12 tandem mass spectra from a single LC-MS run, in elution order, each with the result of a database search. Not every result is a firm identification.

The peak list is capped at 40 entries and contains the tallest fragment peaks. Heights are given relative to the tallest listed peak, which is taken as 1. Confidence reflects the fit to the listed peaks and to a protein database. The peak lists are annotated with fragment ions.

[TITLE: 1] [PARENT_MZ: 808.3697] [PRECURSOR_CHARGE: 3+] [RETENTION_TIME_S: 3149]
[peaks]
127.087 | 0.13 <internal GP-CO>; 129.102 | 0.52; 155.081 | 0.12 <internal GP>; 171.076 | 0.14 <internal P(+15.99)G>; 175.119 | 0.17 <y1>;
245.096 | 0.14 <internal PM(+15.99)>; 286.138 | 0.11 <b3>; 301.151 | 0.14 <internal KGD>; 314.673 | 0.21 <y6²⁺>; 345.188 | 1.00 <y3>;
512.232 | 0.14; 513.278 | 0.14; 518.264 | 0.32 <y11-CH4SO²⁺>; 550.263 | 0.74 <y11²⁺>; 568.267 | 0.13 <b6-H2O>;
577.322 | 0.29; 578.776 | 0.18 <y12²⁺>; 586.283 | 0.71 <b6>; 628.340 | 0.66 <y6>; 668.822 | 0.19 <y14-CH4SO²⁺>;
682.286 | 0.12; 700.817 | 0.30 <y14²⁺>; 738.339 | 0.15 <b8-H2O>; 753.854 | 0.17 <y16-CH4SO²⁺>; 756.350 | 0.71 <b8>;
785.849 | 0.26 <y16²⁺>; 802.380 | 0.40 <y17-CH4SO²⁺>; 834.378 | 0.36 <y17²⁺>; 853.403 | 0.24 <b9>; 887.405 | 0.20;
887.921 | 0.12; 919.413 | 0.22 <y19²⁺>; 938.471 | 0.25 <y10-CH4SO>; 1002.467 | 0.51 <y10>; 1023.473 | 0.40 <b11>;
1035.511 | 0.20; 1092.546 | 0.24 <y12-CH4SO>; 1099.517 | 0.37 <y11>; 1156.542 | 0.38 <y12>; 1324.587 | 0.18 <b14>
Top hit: DGIKGDP(+15.99)GPP(+15.99)GPM(+15.99)GPP(+15.99)GGM(+15.99)P(+15.99)GLP(+15.99)GR
Confidence: 0.20
Close rivals: DGIKGDP(+15.99)GPP(+15.99)GP(+15.99)MGPP(+15.99)GGM(+15.99)P(+15.99)GLP(+15.99)GR (0.15)
The doubt is over which residue is modified.

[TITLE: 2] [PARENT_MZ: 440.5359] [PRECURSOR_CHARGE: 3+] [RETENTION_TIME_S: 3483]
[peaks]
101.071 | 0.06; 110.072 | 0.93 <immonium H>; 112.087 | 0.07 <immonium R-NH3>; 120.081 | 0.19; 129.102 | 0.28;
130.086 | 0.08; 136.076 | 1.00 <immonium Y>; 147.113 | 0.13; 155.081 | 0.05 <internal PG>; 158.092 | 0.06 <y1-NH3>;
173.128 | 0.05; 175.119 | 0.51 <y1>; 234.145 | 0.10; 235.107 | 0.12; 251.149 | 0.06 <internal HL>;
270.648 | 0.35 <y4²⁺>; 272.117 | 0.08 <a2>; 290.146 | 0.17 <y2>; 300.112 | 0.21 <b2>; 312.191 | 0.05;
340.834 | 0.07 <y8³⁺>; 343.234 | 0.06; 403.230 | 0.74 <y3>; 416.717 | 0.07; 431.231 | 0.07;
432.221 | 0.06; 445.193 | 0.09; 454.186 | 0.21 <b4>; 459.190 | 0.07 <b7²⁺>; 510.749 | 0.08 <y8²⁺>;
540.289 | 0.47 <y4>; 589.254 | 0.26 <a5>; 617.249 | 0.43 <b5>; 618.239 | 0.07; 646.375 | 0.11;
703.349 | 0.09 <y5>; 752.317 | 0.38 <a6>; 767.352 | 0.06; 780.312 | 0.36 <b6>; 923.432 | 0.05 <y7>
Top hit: C(+39.99)RPGYYHLDR
Confidence: 0.75

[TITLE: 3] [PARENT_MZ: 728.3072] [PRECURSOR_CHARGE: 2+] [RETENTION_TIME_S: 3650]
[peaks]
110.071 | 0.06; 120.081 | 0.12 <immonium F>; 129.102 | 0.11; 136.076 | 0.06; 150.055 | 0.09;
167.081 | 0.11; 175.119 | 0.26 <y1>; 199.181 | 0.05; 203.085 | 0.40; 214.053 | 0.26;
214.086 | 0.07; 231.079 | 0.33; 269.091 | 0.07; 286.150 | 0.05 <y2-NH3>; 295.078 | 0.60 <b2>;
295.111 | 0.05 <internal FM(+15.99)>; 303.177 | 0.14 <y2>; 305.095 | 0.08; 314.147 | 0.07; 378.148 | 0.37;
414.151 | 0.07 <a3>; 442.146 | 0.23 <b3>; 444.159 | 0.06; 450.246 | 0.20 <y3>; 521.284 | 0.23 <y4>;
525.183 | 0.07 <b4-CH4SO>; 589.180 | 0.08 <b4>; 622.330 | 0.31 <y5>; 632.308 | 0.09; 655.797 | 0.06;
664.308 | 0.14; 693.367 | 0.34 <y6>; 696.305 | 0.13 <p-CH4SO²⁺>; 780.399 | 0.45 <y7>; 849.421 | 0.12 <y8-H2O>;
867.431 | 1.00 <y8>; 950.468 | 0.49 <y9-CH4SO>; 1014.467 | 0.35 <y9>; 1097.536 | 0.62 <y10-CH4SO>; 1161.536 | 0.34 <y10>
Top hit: MM(+31.99)FM(+15.99)SSATAFQR
Confidence: 0.45
Close rivals: M(+31.99)MFM(+15.99)SSATAFQR (0.45)
The doubt is over which residue is modified.
Source protein: Microsomal glutathione S-transferase 1 (Mgst1, Q91VS7)
Protein's organism: Mus musculus

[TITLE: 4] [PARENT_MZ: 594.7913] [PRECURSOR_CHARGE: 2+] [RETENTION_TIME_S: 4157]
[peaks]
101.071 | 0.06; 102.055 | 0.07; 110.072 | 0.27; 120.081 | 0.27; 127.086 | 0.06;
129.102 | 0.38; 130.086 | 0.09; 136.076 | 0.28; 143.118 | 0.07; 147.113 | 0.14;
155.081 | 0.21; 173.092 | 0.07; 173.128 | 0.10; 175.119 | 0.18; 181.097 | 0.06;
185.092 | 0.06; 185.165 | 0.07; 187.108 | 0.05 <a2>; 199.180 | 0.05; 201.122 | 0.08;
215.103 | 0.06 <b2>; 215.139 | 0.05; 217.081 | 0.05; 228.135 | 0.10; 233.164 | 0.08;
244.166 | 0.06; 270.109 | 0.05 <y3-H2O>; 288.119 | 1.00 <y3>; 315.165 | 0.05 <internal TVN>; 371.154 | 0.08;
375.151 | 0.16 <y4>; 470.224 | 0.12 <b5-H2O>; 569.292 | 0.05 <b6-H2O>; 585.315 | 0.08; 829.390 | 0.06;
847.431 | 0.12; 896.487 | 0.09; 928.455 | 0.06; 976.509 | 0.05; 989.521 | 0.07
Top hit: VDTATVNLSPGD
Confidence: 0.75

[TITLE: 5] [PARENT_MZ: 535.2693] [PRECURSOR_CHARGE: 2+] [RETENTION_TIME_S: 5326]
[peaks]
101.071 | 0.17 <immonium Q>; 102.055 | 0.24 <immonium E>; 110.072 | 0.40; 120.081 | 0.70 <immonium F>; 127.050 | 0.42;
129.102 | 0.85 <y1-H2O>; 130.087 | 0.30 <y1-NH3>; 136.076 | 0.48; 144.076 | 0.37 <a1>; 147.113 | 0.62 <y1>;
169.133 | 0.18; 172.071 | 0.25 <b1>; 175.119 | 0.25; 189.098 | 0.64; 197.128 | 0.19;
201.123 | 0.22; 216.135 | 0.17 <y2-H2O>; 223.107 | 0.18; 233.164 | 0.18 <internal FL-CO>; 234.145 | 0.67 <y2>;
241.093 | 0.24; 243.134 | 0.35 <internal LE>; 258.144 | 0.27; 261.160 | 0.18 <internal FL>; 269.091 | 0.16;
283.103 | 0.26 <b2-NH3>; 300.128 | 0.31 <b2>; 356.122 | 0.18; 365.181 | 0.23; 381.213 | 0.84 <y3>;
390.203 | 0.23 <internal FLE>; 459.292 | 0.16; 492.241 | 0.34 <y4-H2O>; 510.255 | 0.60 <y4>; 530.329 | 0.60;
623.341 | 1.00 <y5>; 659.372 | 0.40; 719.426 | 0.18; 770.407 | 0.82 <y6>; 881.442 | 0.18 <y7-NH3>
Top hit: (+57.02)-NQFLEFSK
Confidence: 0.90
Modified residues: carbamidomethylation on the N-terminus
Chemical formula: C49H72N12O15
Monoisotopic mass: 1068.5240 Da

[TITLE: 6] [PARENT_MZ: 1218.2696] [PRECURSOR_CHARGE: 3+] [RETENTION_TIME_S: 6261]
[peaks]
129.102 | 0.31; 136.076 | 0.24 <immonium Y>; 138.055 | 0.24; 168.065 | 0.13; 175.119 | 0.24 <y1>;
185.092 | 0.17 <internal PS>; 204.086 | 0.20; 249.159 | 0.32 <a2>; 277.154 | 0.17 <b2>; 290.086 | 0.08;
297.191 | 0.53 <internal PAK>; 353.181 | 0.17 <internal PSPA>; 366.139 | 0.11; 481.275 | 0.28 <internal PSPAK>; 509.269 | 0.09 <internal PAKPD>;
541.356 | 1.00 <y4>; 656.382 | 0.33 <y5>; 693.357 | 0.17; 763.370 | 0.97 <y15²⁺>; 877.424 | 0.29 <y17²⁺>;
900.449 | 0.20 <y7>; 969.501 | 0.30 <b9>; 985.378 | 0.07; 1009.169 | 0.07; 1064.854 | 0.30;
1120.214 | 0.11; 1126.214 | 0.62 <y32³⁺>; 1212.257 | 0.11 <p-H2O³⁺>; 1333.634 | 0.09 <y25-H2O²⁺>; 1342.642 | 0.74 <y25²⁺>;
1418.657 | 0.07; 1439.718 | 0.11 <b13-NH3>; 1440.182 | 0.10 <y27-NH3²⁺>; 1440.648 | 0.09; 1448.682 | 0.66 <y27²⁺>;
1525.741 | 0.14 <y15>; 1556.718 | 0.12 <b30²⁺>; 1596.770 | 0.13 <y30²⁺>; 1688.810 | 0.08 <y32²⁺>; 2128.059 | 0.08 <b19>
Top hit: YLPSPAKPDPNLYNTLDLN(+0.98)GGKGGPGDEDDPLRR
Confidence: 0.90
Modified residues: deamidation on N19
Chemical formula: C159H246N44O55
Monoisotopic mass: 3651.7805 Da
Source protein: Band 3 anion transport protein (Slc4a1, P04919)
Protein's organism: Mus musculus

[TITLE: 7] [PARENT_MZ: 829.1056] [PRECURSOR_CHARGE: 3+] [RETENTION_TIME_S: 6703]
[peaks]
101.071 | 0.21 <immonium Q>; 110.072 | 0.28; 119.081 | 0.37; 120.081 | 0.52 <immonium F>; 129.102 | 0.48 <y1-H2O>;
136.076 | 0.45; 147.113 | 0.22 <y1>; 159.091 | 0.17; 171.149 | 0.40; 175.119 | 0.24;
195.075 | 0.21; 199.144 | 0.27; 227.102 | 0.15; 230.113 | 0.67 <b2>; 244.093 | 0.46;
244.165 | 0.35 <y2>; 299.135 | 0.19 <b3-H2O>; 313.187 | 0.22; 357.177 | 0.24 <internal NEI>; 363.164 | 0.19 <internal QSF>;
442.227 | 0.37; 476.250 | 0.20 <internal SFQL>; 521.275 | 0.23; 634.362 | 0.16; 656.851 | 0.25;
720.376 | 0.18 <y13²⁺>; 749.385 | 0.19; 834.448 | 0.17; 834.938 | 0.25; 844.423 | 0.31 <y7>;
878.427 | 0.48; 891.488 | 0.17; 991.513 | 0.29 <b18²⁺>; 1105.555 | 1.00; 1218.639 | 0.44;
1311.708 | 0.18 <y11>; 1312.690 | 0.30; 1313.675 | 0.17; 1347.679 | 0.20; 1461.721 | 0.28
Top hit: TQSFQLIVQ(+0.98)GAPELKPNEIM(+15.99)PK
Confidence: 0.60
Close rivals: TQSFQ(+0.98)LIVQGAPELKPNEIM(+15.99)PK (0.10); TQSFQLIVQ(+0.98)GAPELKP(+15.99)NEIMPK (0.05)
The doubt is over which residue is modified.

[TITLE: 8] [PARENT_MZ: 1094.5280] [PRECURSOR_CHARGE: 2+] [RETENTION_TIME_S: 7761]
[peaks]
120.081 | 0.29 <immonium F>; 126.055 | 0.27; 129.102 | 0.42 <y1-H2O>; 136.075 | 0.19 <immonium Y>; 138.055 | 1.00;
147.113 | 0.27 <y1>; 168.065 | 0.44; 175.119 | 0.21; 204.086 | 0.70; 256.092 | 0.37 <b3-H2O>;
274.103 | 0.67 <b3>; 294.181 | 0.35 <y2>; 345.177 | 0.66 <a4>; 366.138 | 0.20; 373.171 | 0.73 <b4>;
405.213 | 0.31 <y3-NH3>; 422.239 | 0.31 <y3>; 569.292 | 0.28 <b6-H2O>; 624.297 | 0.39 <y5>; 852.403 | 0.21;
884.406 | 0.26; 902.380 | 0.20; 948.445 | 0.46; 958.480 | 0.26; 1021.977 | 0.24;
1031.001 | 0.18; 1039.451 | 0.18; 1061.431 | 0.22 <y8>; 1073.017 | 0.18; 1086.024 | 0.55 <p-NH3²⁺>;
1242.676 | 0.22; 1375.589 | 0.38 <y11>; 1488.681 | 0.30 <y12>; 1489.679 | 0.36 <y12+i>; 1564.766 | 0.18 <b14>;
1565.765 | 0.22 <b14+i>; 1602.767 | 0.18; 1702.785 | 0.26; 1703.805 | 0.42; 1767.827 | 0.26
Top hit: GTDVITLLNTVHYDSDQFK with a sodium ion in place of a proton (+21.982 Da) (unlocalised)
Confidence: 0.90
Source protein: Cytochrome P450 2F2 (Cyp2f2, P33267)
Protein's organism: Mus musculus

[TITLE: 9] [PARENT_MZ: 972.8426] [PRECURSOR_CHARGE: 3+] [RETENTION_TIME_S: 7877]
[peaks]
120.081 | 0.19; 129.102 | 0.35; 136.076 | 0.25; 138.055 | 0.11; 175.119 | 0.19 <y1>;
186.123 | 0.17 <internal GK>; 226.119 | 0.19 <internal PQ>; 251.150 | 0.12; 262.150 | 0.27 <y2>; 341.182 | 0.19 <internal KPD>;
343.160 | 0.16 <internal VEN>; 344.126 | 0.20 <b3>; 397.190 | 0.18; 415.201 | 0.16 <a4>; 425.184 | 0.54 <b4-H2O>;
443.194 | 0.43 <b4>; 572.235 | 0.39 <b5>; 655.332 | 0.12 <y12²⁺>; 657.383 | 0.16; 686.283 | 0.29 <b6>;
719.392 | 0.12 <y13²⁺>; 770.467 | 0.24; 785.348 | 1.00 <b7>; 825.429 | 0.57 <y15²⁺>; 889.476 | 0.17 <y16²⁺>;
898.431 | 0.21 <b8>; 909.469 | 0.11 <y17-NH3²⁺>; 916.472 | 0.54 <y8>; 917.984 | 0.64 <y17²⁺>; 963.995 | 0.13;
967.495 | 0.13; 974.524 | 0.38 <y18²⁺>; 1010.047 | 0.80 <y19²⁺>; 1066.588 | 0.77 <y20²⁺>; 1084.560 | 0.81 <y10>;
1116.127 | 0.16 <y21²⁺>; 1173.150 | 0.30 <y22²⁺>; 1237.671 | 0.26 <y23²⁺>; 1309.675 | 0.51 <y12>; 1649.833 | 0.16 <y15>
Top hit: C(+39.99)LSVENVLALGKPDKPQPAPESVLESR
Confidence: 0.70

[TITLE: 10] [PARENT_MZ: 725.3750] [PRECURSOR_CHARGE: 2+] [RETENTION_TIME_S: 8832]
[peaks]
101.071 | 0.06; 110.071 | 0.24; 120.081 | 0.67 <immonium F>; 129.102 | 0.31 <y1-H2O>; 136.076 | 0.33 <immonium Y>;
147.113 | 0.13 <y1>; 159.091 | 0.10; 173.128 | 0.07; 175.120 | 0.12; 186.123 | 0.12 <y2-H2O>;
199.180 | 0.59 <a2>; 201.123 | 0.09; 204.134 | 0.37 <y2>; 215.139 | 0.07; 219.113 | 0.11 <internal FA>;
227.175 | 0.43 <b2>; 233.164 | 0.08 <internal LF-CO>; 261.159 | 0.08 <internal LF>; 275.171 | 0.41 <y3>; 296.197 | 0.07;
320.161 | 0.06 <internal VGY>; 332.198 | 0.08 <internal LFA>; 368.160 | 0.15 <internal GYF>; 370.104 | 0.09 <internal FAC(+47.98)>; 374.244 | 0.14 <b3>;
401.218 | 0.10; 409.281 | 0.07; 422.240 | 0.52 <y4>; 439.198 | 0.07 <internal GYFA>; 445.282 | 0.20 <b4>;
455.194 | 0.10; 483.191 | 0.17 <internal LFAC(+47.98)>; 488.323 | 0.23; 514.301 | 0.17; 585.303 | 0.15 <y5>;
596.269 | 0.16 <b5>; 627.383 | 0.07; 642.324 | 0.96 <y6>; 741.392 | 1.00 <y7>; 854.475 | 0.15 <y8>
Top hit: LLFAC(+47.98)IVGYFAGK
Confidence: 0.90
Modified residues: trioxidation on C5
Chemical formula: C69H104N14O18S
Monoisotopic mass: 1448.7374 Da
Source protein: OCIA domain-containing protein 1 (Ociad1, Q9CRD0)
Protein's organism: Mus musculus

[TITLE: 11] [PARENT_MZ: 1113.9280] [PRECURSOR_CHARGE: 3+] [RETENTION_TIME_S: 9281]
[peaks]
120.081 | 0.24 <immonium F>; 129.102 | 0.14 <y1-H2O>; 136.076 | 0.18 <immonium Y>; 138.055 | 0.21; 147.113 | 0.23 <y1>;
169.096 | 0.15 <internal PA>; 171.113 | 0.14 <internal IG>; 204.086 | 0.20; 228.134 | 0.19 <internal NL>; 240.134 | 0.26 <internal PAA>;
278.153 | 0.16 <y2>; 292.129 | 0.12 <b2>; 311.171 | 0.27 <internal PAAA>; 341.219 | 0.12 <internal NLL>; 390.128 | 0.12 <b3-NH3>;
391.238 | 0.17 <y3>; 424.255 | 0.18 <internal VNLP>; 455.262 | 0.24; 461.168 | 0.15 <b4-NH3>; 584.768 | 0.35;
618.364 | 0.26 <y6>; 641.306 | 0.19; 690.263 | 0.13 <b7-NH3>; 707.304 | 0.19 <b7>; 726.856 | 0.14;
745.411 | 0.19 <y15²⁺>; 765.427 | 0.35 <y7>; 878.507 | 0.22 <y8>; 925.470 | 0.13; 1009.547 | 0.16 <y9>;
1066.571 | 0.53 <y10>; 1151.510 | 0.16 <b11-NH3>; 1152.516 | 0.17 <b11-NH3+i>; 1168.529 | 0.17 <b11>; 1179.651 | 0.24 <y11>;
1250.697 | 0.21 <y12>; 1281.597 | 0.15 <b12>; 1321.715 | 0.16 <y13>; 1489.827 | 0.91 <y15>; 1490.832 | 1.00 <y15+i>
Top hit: QYDASAAYANLLIGAVNLPAAALGMLFGGILMK via the M+2 peak
Confidence: 0.85
Close rivals: QYDASAAYANLLIGAVN(+0.98)LPAAALGMLFGGILMK via the M+1 peak (0.10)
Deamidation and a 13C precursor both add about 1 Da.
Modified residues: none
Chemical formula: C153H245N37O42S2
Monoisotopic mass: 3336.7614 Da
Source protein: Solute carrier organic anion transporter family member 2A1 (Slco2a1, Q9EPT5)
Protein's organism: Mus musculus

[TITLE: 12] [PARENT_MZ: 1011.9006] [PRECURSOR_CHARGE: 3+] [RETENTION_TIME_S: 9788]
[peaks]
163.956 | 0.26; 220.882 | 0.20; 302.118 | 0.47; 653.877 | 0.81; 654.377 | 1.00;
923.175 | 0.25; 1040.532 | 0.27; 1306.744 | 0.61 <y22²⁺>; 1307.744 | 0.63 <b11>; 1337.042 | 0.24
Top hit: FLC(+57.02)GFLIPVFIITAC(+57.02)YLTIVFKLQR via the M+1 peak
Confidence: 0.40

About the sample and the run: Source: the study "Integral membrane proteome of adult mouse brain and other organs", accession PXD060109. Organism(s): Mus musculus. Sample details: genotype: wild type; material: lung; extract: integral membrane fraction (carbonate-extracted); time: adult. The sample was digested using trypsin.